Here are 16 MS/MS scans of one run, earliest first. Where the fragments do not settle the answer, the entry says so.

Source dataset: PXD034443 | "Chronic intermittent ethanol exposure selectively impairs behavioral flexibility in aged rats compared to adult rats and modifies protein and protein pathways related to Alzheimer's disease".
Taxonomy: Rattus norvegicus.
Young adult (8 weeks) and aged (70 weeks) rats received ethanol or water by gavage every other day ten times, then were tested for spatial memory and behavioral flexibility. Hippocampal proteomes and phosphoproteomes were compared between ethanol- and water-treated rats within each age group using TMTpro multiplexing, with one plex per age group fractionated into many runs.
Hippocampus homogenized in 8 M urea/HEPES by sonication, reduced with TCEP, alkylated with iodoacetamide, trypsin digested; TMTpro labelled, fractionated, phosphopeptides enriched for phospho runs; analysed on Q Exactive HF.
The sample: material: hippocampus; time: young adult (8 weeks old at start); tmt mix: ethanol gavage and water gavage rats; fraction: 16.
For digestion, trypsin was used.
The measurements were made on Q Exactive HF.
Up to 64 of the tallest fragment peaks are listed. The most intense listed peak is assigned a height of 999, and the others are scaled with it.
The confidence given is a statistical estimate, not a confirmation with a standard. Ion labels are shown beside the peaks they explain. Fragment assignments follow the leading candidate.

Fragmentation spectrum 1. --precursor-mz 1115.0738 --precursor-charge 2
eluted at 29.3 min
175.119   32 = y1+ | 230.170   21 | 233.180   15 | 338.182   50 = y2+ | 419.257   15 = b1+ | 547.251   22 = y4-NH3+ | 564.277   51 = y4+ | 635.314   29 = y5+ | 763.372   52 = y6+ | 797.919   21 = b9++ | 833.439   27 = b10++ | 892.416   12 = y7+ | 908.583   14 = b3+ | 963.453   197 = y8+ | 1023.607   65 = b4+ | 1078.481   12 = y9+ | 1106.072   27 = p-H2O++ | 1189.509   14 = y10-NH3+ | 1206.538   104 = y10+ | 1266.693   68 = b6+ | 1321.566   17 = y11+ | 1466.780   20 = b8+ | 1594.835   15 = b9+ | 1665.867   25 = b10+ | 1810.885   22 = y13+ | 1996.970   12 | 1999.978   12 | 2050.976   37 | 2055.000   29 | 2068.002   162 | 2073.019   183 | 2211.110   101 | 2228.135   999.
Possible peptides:
1. (tmtpro)-NGK(tmtpro)DQDAEQAPEYR, probability 0.99

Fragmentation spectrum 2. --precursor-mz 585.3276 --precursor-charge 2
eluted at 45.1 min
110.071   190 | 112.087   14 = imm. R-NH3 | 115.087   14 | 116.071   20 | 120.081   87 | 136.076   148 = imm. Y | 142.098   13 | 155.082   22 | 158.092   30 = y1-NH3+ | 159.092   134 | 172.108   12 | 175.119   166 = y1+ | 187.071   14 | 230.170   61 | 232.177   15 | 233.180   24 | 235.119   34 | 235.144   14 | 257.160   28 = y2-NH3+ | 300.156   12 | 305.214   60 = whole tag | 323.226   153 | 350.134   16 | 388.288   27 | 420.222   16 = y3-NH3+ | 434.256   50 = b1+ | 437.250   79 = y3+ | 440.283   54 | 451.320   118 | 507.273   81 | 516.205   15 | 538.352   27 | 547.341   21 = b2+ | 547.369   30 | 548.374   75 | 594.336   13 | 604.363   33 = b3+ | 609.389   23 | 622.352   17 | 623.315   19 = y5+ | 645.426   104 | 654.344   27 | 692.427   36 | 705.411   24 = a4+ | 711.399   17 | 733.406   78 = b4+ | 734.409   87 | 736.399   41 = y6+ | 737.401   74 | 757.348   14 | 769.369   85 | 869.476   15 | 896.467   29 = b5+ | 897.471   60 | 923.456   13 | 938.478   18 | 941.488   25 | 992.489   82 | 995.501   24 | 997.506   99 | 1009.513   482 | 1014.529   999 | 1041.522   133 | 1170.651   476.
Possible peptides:
1. (tmtpro)-EIGEYVR, probability 0.90

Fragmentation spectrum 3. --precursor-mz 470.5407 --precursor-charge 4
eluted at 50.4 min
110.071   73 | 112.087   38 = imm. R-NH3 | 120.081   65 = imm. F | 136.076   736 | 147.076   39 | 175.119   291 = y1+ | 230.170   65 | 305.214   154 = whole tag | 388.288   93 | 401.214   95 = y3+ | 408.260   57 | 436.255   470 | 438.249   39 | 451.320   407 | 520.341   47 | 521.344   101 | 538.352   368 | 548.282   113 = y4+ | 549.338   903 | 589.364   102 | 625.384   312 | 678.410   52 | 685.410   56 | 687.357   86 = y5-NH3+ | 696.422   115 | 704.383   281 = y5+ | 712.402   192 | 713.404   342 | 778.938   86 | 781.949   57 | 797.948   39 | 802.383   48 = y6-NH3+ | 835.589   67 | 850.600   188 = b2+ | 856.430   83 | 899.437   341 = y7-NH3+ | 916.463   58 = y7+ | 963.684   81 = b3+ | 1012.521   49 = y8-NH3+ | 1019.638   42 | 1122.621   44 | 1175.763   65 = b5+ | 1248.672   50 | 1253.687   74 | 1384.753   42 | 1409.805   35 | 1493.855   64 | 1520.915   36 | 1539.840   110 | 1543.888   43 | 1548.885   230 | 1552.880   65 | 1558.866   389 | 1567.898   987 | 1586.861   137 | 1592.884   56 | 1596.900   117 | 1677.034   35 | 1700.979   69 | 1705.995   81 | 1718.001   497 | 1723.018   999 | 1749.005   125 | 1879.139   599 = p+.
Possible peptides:
1. (tmtpro)-IK(tmtpro)IPDRFPER, probability 0.90

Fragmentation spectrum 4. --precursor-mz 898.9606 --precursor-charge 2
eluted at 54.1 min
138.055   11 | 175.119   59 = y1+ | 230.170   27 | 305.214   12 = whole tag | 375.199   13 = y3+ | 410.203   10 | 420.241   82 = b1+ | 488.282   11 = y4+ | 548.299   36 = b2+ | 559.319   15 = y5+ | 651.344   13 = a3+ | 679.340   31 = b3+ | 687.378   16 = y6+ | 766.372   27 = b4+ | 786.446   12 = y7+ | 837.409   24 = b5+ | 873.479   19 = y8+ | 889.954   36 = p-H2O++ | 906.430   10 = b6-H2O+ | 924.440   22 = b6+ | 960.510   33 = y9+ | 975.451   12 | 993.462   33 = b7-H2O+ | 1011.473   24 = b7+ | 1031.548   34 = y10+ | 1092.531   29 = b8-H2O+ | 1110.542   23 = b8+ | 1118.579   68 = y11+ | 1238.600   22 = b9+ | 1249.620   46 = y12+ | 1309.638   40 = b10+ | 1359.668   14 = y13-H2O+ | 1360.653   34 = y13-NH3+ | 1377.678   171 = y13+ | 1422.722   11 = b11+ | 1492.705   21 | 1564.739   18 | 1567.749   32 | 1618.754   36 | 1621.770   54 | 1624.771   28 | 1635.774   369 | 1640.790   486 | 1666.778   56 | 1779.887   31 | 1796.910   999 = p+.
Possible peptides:
1. (tmtpro)-DQMSASSVQALAER, probability 0.99

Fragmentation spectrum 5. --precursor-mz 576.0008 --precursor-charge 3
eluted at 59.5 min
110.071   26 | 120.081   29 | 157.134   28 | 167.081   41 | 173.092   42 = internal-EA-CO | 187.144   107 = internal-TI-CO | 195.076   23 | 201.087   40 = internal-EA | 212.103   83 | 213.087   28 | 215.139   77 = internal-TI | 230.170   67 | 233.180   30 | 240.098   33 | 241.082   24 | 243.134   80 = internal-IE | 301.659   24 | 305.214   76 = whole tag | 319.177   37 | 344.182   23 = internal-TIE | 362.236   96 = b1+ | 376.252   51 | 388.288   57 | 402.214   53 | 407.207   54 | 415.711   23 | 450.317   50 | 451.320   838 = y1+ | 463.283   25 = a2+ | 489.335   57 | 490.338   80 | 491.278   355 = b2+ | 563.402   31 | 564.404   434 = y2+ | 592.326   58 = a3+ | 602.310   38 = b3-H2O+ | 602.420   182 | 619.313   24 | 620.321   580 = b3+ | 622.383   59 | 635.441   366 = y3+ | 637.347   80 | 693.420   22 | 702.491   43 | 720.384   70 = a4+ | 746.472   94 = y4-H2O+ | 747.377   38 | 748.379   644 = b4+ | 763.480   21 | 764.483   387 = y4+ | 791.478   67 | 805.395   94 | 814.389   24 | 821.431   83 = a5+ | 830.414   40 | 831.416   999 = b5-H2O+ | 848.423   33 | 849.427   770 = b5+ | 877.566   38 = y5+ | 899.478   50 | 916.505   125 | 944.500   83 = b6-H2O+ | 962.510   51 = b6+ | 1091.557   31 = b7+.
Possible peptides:
1. (tmtpro)-GEEQTIEALK(tmtpro), probability 0.99

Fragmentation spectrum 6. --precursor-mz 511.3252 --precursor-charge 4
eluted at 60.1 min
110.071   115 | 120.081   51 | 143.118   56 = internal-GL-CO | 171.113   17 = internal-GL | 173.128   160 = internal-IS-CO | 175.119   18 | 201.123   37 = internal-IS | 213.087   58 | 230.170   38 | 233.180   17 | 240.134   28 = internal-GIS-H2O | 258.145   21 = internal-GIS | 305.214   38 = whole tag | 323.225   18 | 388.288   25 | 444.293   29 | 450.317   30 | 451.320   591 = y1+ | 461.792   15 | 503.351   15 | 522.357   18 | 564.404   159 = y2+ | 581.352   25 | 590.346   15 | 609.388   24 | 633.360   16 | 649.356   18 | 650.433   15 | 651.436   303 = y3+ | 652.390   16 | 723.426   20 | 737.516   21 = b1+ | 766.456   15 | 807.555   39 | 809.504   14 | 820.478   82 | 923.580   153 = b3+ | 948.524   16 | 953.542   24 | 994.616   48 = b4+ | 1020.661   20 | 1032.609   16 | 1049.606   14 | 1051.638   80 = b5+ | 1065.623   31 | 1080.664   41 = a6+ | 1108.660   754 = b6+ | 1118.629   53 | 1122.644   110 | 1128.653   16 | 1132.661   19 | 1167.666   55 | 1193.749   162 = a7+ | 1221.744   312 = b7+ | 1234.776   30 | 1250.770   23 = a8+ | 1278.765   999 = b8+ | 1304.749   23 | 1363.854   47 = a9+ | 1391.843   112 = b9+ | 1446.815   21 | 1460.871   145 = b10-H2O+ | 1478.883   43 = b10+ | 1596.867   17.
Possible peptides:
1. (tmtpro)-K(tmtpro)ADAGGLGISIK(tmtpro), probability 0.99

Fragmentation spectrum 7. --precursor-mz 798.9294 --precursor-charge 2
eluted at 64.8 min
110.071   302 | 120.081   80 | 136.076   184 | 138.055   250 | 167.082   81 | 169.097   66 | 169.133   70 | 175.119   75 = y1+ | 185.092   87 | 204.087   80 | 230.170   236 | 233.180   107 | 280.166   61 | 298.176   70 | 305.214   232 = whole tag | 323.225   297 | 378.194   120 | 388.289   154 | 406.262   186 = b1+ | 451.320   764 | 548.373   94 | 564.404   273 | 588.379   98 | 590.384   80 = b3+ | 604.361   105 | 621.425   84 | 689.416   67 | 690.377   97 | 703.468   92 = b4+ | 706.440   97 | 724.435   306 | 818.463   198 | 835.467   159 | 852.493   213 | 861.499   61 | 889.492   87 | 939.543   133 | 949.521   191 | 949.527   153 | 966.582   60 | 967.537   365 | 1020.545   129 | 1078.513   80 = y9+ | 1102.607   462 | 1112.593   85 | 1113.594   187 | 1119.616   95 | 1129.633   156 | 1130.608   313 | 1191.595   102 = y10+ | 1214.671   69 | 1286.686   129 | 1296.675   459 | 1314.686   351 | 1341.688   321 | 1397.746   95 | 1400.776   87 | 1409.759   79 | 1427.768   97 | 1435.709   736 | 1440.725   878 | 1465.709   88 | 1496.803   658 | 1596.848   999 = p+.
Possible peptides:
1. (tmtpro)-TLALLQTGC(cam)C(cam)R, probability 0.90

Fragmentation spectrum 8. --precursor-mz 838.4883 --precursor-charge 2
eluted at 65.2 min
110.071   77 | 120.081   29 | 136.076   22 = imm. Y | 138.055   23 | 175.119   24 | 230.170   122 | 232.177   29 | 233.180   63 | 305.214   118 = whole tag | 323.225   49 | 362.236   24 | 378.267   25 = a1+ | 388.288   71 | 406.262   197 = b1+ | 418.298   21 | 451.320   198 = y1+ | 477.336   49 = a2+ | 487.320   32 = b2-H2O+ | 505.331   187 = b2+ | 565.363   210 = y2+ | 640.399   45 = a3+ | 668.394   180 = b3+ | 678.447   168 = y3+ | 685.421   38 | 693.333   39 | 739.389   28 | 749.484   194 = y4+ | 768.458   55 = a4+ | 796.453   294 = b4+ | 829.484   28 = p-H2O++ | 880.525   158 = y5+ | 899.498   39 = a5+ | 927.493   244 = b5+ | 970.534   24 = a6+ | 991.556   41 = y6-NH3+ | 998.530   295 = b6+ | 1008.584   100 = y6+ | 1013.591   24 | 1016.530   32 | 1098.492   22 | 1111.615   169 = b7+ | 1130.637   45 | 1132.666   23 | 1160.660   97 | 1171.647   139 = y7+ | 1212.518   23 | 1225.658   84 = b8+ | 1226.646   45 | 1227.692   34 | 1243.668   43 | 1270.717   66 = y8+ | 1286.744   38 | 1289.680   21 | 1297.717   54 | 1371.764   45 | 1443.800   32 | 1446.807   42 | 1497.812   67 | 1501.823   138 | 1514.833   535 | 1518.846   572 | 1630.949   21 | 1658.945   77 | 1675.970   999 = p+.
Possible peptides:
1. (tmtpro)-TVYQMALNK(tmtpro), probability 0.99

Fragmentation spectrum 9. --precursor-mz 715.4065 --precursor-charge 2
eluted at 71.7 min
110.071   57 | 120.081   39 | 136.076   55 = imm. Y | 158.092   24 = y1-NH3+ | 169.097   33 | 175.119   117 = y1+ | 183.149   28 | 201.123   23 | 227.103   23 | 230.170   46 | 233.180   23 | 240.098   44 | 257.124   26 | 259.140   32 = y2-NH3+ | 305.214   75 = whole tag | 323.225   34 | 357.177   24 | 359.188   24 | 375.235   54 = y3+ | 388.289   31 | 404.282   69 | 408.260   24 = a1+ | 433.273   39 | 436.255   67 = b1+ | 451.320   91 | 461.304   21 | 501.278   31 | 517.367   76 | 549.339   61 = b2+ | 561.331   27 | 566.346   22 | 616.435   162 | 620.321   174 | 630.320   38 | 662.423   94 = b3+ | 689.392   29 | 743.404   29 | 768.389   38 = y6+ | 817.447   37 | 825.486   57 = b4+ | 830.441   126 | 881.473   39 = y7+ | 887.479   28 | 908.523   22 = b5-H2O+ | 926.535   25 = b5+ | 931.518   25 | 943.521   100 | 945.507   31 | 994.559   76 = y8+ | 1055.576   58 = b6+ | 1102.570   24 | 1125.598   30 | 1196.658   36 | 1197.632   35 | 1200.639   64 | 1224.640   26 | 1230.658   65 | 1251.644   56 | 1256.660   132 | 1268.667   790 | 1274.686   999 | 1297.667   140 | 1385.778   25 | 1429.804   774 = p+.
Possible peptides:
1. (tmtpro)-MLLYTEVTR, probability 0.90

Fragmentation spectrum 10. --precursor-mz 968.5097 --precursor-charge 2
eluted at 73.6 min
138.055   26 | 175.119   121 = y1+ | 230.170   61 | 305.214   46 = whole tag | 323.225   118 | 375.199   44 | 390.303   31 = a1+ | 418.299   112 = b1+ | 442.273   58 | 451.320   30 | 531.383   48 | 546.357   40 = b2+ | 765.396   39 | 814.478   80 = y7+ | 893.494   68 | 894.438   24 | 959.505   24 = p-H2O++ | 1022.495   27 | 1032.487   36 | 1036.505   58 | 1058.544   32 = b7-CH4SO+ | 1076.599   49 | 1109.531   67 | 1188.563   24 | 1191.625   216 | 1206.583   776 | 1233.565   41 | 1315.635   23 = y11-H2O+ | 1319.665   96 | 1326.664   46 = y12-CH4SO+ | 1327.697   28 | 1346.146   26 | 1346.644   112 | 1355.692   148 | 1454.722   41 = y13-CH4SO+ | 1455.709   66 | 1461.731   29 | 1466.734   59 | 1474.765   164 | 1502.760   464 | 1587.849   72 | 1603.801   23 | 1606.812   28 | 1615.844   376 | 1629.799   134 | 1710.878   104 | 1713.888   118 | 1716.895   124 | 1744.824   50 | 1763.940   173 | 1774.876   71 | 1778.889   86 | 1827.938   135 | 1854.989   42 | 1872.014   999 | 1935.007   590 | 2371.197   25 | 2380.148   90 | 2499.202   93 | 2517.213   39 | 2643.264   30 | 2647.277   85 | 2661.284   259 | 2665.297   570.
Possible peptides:
1. (tmtpro)-LQGM(ox)EQDVLQAIDR, probability 0.65
2. (tmtpro)-QLGGRERDGTWEAR with an M+1 precursor, probability 0.05
3. none of these, probability 0.30

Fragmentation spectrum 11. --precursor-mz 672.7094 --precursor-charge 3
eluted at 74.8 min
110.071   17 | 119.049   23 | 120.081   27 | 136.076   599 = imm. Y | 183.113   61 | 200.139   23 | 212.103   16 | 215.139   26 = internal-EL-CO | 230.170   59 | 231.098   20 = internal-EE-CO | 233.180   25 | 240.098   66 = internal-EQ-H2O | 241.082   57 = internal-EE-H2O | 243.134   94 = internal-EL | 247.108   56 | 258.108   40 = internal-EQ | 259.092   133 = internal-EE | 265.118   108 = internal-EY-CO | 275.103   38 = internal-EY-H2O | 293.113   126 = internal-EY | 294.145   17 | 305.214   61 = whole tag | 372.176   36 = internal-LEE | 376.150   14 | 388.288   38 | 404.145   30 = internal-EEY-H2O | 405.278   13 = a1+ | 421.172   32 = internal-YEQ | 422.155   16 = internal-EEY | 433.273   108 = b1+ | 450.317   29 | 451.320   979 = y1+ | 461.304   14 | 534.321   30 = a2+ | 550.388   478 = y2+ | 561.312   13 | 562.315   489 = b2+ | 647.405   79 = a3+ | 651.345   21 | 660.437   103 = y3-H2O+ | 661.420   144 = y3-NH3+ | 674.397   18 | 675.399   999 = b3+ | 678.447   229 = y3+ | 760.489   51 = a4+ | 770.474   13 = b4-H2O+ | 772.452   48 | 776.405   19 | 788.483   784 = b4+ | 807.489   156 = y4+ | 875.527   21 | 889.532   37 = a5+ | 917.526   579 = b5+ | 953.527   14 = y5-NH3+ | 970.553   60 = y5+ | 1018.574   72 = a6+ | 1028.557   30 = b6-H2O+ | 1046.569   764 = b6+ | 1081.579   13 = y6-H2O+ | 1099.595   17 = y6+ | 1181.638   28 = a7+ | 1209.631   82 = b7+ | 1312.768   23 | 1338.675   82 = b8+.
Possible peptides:
1. (tmtpro)-QELLEEYEQVK(tmtpro), probability 0.99

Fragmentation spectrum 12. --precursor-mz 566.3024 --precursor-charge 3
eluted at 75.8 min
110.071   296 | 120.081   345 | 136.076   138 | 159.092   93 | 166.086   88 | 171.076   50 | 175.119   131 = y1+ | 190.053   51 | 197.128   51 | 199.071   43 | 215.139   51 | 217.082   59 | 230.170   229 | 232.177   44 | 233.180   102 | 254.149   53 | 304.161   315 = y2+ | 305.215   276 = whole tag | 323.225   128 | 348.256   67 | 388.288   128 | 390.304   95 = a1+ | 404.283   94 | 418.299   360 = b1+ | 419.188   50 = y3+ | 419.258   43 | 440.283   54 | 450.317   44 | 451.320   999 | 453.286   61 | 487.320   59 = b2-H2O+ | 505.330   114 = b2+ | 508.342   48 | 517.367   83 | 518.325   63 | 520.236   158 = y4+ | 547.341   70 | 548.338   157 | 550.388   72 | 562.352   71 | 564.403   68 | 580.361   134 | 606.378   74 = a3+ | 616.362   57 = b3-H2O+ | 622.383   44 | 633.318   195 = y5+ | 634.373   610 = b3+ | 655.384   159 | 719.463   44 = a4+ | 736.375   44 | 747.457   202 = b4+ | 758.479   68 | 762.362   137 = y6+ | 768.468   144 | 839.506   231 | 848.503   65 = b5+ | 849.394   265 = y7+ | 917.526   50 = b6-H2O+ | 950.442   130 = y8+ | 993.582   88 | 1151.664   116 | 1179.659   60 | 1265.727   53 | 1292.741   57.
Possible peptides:
1. (tmtpro)-ISELTSELTDER, probability 0.99

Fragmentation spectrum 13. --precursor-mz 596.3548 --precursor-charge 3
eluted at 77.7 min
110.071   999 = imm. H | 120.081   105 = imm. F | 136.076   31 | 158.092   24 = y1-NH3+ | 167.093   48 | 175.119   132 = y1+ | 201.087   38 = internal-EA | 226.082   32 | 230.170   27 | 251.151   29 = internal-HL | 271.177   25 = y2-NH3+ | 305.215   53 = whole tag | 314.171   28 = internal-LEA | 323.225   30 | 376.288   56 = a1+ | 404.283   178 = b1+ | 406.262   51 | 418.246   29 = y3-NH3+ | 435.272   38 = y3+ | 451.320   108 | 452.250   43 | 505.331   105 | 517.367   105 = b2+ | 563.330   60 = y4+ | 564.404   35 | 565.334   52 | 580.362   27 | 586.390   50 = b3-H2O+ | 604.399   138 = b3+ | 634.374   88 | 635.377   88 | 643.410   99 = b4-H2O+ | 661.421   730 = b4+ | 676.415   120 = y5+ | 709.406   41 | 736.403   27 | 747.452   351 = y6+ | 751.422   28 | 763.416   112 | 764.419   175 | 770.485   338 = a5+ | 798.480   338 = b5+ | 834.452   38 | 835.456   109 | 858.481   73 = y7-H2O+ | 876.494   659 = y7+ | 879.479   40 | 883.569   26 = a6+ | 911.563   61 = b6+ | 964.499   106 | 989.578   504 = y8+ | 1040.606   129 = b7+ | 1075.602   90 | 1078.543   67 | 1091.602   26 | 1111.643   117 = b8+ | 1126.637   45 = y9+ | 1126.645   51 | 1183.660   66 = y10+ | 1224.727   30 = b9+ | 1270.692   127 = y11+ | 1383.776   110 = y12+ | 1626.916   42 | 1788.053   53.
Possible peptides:
1. (tmtpro)-VISGHLEALQFLR, probability 0.99

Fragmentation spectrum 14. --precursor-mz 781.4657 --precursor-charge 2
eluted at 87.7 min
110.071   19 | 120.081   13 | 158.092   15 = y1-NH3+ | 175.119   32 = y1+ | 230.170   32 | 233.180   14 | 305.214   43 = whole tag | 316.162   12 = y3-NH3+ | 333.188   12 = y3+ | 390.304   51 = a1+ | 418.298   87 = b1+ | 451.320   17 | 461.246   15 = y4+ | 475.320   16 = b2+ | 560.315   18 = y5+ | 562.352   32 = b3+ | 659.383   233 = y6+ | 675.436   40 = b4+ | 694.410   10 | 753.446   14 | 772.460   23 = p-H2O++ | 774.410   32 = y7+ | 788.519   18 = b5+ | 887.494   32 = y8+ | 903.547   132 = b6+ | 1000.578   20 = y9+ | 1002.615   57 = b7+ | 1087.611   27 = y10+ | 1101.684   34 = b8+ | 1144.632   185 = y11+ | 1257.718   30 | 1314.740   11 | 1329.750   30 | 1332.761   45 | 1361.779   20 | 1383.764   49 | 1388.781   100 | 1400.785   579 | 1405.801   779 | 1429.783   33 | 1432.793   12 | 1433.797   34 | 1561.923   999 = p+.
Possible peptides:
1. (tmtpro)-IGSILDVVQTGR, probability 0.99

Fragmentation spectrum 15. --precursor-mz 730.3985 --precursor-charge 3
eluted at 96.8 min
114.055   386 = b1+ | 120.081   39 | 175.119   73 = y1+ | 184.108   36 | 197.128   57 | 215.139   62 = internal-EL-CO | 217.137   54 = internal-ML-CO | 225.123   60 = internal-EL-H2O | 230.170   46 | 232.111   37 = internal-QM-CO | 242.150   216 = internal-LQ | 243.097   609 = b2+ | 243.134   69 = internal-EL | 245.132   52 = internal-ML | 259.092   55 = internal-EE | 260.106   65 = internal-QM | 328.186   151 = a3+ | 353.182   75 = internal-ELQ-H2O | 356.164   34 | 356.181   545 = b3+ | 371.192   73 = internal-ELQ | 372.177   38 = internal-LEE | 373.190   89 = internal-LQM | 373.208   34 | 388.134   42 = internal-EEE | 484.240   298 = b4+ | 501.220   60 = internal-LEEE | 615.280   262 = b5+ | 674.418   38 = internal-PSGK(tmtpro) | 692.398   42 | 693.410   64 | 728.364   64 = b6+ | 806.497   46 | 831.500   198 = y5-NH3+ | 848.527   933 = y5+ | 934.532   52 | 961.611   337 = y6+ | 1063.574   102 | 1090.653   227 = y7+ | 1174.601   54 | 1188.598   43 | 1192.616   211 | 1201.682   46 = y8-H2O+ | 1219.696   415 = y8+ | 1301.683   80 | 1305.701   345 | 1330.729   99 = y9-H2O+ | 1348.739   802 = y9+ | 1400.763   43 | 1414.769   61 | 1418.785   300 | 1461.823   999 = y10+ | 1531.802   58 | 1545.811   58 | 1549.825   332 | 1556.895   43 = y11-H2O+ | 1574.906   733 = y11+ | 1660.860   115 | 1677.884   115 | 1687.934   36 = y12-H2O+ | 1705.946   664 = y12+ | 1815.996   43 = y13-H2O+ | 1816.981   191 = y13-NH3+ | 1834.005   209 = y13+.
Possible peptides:
1. (ac)-AELQMLLEEEIPSGK(tmtpro)R, probability 0.99

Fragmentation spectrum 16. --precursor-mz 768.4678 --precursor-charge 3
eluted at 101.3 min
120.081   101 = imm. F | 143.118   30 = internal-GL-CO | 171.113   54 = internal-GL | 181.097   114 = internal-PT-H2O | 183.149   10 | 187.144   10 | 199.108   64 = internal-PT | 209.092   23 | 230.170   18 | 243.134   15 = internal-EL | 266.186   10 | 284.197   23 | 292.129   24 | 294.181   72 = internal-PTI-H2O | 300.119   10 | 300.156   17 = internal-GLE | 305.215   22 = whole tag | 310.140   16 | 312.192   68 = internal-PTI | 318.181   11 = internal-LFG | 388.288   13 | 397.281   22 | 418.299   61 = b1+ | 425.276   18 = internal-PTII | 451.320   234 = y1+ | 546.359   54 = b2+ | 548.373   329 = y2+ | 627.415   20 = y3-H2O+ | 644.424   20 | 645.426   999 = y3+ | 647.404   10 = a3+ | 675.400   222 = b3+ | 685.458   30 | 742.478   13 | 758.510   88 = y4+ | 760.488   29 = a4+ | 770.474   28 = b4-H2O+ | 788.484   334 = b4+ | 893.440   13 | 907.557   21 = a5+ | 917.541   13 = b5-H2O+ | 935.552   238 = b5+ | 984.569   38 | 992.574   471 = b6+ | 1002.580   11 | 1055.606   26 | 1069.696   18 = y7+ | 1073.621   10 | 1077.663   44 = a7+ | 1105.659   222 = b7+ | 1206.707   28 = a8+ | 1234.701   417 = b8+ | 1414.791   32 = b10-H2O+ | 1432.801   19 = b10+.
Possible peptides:
1. (tmtpro)-LQELFGLEPTIIPPK(tmtpro), probability 0.99